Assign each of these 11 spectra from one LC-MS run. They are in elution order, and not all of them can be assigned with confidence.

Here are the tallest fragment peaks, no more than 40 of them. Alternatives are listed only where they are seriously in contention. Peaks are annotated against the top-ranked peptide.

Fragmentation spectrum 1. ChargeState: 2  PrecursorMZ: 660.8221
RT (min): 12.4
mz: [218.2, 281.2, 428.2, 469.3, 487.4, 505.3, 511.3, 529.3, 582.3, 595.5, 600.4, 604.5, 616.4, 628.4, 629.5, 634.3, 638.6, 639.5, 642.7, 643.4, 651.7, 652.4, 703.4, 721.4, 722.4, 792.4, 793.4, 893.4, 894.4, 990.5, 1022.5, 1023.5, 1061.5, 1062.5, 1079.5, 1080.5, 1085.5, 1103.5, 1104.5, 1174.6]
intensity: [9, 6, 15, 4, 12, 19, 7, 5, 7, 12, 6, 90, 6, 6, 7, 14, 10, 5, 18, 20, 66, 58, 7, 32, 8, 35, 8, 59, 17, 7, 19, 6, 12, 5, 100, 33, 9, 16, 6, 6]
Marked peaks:
m/z 218.2: y_2
m/z 281.2: b_3-H2O
m/z 428.2: b_4
m/z 487.4: y_5-H2O
m/z 505.3: y_5
m/z 511.3: b_5-H2O
m/z 529.3: b_5
m/z 582.3: b_6-H2O
m/z 595.5: y_12-H2O++
m/z 600.4: b_6
m/z 604.5: y_12++
m/z 616.4: y_6-H2O
m/z 634.3: y_6
m/z 651.7: parent-H2O++
m/z 703.4: y_7-H2O
m/z 721.4: y_7
m/z 722.4: y_7 M+1
m/z 792.4: y_8
m/z 793.4: y_8 M+1
m/z 893.4: y_9
m/z 894.4: y_9 M+1
m/z 1022.5: y_10
m/z 1023.5: y_10 M+1
m/z 1061.5: y_11-H2O
m/z 1079.5: y_11
m/z 1080.5: y_11 M+1
m/z 1085.5: b_11-H2O
m/z 1103.5: b_11
m/z 1104.5: b_11 M+1
m/z 1174.6: b_12
Peptide: (ac)-AKGETASEGTEAK
Probability correct: 90%
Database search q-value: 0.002

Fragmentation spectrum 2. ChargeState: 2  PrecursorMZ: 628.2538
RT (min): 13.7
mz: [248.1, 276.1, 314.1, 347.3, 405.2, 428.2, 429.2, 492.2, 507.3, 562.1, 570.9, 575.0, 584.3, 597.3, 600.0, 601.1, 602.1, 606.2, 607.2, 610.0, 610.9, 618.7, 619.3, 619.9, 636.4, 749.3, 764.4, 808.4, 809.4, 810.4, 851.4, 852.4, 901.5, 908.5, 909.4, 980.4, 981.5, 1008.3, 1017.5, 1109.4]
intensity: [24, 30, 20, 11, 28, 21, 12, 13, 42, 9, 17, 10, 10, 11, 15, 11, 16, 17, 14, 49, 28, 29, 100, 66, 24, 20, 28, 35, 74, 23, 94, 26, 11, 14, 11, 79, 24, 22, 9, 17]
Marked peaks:
m/z 248.1: y_2
m/z 276.1: b_2
m/z 347.3: y_3
m/z 405.2: b_3
m/z 492.2: b_4
m/z 507.3: y_4
m/z 570.9: y_9++
m/z 602.1: b_5-H2O
m/z 619.3: parent-H2O++
m/z 636.4: y_5
m/z 749.3: b_6
m/z 764.4: y_6
m/z 851.4: y_7
m/z 852.4: y_7 M+1
m/z 980.4: y_8
m/z 981.5: y_8 M+1
m/z 1008.3: b_8
m/z 1109.4: b_9
Peptide: DC(cam)ESQEC(cam)VTK
Probability correct: 99%
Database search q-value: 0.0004
Termini: one end was not made by the enzyme

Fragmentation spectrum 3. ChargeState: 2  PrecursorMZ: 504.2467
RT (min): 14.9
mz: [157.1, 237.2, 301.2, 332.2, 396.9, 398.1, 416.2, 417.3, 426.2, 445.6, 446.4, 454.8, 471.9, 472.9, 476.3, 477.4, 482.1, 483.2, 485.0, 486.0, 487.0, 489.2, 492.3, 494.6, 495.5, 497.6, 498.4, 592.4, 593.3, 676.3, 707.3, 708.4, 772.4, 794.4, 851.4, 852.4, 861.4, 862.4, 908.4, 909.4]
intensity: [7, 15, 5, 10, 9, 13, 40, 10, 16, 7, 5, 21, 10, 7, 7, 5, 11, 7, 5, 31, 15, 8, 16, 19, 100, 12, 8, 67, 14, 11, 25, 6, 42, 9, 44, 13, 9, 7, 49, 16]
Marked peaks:
m/z 157.1: b_2
m/z 301.2: b_4
m/z 332.2: y_3
m/z 398.1: b_5-H2O or y_7++
m/z 416.2: b_5
m/z 417.3: b_5 M+1
m/z 426.2: y_8++
m/z 454.8: y_9++
m/z 495.5: parent-H2O++
m/z 592.4: y_5
m/z 593.3: y_5 M+1
m/z 676.3: b_7
m/z 707.3: y_6
m/z 708.4: y_6 M+1
m/z 794.4: y_7
m/z 851.4: y_8
m/z 852.4: y_8 M+1
m/z 861.4: b_9
m/z 862.4: b_9 M+1
m/z 908.4: y_9
m/z 909.4: y_9 M+1
Peptide: VGGSDPYGQK
Probability correct: 99%
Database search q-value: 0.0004
Termini: one end was not made by the enzyme

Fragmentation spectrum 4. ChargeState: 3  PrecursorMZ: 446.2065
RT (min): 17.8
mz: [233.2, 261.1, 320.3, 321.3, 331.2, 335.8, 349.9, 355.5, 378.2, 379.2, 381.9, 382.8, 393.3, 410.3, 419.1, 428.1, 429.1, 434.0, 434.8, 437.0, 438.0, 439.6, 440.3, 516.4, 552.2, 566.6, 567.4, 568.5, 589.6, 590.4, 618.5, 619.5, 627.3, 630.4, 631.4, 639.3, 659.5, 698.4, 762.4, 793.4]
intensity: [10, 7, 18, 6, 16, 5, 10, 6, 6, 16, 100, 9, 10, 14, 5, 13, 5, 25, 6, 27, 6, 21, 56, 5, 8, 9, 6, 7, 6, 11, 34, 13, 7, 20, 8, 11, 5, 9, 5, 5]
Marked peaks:
m/z 320.3: y_5++
m/z 349.9: b_7++
m/z 355.5: y_6++
m/z 393.3: b_8++
m/z 419.1: y_3-H2O
m/z 437.0: y_3
m/z 438.0: y_3 M+1
m/z 440.3: parent-H2O+++
m/z 552.2: y_4
m/z 627.3: b_6
m/z 639.3: y_5
m/z 698.4: b_7
Peptide: ALHYAAASDM(ox)DR
Probability correct: 50%
Also possible: none of these (confidence 50%)

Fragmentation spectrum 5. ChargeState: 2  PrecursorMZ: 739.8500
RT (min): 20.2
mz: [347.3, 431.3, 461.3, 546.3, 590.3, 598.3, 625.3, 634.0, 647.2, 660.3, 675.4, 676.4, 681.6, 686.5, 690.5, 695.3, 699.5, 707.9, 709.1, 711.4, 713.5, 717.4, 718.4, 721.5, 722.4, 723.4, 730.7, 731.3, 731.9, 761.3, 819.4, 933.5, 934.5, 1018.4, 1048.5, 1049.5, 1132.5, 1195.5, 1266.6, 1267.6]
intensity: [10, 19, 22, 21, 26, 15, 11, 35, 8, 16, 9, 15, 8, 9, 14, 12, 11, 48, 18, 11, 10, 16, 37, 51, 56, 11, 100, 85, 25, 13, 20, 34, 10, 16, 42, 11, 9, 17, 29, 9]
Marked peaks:
m/z 347.3: y_3
m/z 431.3: b_4
m/z 461.3: y_4
m/z 546.3: b_5
m/z 590.3: y_5
m/z 598.3: y_10++
m/z 634.0: y_11++
m/z 660.3: b_6
m/z 718.4: y_6
m/z 730.7: parent-H2O++
m/z 761.3: b_7
m/z 819.4: y_7
m/z 933.5: y_8
m/z 934.5: y_8 M+1
m/z 1018.4: b_9
m/z 1048.5: y_9
m/z 1049.5: y_9 M+1
m/z 1132.5: b_10
m/z 1195.5: y_10
m/z 1266.6: y_11
m/z 1267.6: y_11 M+1
Peptide: (+26)-VSAM(ox)DNTQENSLK
Probability correct: 85%
Also possible: none of these (confidence 15%)
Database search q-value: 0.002

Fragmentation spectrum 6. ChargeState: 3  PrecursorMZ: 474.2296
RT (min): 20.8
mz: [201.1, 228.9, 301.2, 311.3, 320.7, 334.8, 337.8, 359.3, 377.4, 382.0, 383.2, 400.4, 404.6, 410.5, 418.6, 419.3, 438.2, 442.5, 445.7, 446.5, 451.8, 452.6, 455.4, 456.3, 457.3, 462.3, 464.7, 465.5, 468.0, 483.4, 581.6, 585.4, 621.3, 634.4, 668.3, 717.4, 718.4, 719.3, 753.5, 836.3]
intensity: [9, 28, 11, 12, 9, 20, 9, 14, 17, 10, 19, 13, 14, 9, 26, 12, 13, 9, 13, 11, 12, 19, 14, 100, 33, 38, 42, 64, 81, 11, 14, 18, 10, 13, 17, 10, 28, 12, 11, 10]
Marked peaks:
m/z 228.9: y_4++
m/z 334.8: b_6++
m/z 359.3: y_3
m/z 377.4: y_7++
m/z 383.2: b_7++
m/z 418.6: b_8++
m/z 456.3: y_4
m/z 483.4: b_9++
m/z 585.4: y_5
m/z 668.3: b_6
m/z 753.5: y_7
m/z 836.3: b_8
Peptide: (+26)-AGDTHC(cam)PAEPLAR
Probability correct: 75%
Also possible: none of these (confidence 25%)

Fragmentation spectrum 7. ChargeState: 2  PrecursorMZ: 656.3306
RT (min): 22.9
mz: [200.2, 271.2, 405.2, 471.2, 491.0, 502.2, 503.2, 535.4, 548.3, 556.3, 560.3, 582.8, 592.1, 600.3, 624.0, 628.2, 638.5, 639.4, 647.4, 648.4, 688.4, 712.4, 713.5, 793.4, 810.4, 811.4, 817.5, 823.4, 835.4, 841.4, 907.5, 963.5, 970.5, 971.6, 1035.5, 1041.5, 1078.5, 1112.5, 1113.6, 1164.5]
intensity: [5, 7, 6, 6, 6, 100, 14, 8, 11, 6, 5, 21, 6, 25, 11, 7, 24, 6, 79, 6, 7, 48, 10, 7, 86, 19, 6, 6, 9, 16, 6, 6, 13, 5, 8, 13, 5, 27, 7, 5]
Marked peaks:
m/z 200.2: b_2
m/z 271.2: b_3
m/z 405.2: y_3
m/z 471.2: b_5
m/z 502.2: y_4
m/z 503.2: y_4 M+1
m/z 582.8: b_11++
m/z 600.3: b_6
m/z 647.4: parent-H2O++
m/z 712.4: y_6
m/z 713.5: y_6 M+1
m/z 793.4: b_8-NH3
m/z 810.4: b_8
m/z 811.4: b_8 M+1
m/z 823.4: y_7-H2O
m/z 841.4: y_7
m/z 907.5: b_9
m/z 970.5: y_8
m/z 971.6: y_8 M+1
m/z 1035.5: b_10
m/z 1041.5: y_9
m/z 1112.5: y_10
m/z 1113.6: y_10 M+1
m/z 1164.5: b_11
Peptide: AQAAEEPLPKEE
Probability correct: 99%
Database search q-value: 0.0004
Termini: one end was not made by the enzyme

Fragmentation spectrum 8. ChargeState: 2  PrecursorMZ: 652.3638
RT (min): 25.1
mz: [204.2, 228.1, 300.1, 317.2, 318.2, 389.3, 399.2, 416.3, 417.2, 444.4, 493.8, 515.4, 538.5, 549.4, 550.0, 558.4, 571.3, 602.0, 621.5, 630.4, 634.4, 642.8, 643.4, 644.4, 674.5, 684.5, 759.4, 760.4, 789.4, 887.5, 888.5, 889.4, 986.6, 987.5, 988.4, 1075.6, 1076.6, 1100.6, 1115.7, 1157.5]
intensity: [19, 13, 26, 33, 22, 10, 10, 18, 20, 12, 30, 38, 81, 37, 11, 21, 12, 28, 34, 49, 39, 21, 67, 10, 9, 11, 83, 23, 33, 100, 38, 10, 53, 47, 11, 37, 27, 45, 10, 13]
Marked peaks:
m/z 204.2: y_2
m/z 300.1: b_3-H2O
m/z 317.2: y_3
m/z 318.2: b_3
m/z 389.3: a_4
m/z 399.2: b_4-H2O
m/z 416.3: y_4
m/z 417.2: b_4
m/z 444.4: y_8++
m/z 493.8: y_9++
m/z 515.4: y_5
m/z 558.4: y_10++
m/z 602.0: y_11++
m/z 630.4: y_6
m/z 643.4: parent-H2O++
m/z 674.5: b_6
m/z 759.4: y_7
m/z 760.4: y_7 M+1
m/z 789.4: b_7
m/z 887.5: y_8
m/z 986.6: y_9
m/z 1100.6: b_10
m/z 1115.7: y_10
m/z 1157.5: b_11
Peptide: TSEVKEDVVLGK
Probability correct: 99%
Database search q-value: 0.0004
Termini: one end was not made by the enzyme

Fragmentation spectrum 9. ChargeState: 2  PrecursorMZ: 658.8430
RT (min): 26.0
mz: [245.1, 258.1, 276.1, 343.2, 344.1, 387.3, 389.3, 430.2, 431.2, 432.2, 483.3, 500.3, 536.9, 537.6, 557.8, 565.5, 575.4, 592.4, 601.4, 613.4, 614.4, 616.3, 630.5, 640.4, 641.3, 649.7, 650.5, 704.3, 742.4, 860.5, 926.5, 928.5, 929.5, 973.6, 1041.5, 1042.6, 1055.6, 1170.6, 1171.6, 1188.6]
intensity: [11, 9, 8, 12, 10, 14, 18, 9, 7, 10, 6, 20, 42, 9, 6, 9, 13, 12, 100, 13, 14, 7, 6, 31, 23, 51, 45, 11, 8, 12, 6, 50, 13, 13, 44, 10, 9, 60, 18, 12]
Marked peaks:
m/z 245.1: b_2
m/z 258.1: y_2-H2O
m/z 276.1: y_2
m/z 344.1: b_3
m/z 389.3: y_3
m/z 500.3: y_4-H2O
m/z 536.9: y_9++
m/z 575.4: y_5
m/z 592.4: y_10-H2O++
m/z 601.4: y_10++
m/z 613.4: b_5
m/z 649.7: parent-H2O++
m/z 704.3: y_6
m/z 742.4: b_6
m/z 860.5: y_7
m/z 928.5: b_8
m/z 929.5: b_8 M+1
m/z 973.6: y_8
m/z 1041.5: b_9
m/z 1042.6: b_9 M+1
m/z 1055.6: y_9-NH3
m/z 1170.6: b_10
m/z 1171.6: b_10 M+1
Peptide: DEVLREGELEK
Probability correct: 99%
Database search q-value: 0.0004
Termini: one end was not made by the enzyme

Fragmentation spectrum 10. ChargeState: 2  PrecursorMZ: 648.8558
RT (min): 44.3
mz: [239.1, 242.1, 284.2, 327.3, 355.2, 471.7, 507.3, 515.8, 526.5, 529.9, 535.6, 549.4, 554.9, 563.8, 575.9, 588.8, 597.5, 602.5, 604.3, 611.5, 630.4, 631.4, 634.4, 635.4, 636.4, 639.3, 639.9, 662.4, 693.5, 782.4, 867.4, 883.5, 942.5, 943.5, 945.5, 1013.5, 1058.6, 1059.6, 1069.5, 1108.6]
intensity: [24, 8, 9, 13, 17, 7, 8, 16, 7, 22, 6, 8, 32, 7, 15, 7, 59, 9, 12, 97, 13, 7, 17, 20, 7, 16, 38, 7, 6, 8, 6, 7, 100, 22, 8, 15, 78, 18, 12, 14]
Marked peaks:
m/z 239.1: y_2
m/z 284.2: b_3
m/z 327.3: a_4
m/z 355.2: b_4
m/z 471.7: y_8++
m/z 507.3: y_9++
m/z 529.9: b_10++
m/z 554.9: y_10-H2O++
m/z 563.8: y_10++
m/z 604.3: y_5
m/z 611.5: b_11++
m/z 639.9: parent-H2O++
m/z 693.5: b_7
m/z 942.5: y_8
m/z 943.5: y_8 M+1
m/z 945.5: b_9
m/z 1013.5: y_9
m/z 1058.6: b_10
m/z 1059.6: b_10 M+1
m/z 1108.6: y_10-H2O
Peptide: LGLAPQIHDLYG
Probability correct: 99%
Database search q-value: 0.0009
Termini: one end was not made by the enzyme

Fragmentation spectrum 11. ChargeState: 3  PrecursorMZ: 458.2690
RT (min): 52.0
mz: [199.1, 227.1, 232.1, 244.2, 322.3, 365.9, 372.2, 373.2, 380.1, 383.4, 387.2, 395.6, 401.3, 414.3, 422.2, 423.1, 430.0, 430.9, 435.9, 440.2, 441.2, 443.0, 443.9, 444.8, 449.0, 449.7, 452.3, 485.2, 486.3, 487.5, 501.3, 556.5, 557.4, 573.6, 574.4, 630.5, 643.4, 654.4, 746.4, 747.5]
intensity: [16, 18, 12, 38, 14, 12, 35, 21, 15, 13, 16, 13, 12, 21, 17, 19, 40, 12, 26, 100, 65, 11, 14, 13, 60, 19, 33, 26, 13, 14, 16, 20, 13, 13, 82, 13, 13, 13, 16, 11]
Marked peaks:
m/z 322.3: y_7++
m/z 365.9: b_6++
m/z 372.2: y_4
m/z 395.6: y_8++
m/z 435.9: b_8-H2O++
m/z 485.2: y_5
m/z 556.5: y_6
m/z 630.5: y_12++
m/z 643.4: y_7
Peptide: IKLDLFSALGD(-h2o)AK
Probability correct: 85%
Also possible: none of these (confidence 15%)
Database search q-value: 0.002

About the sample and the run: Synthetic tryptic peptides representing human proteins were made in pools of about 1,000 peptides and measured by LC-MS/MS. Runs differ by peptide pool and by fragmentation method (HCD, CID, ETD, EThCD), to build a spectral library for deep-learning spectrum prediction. Sample details: run type: standard; material: synthetic tryptic peptide pool. Mass spectrometer: Orbitrap Fusion ETD. Fragmentation method: CID. The fragment scans are low resolution (about ±0.5 m/z). Material: synthetic peptides.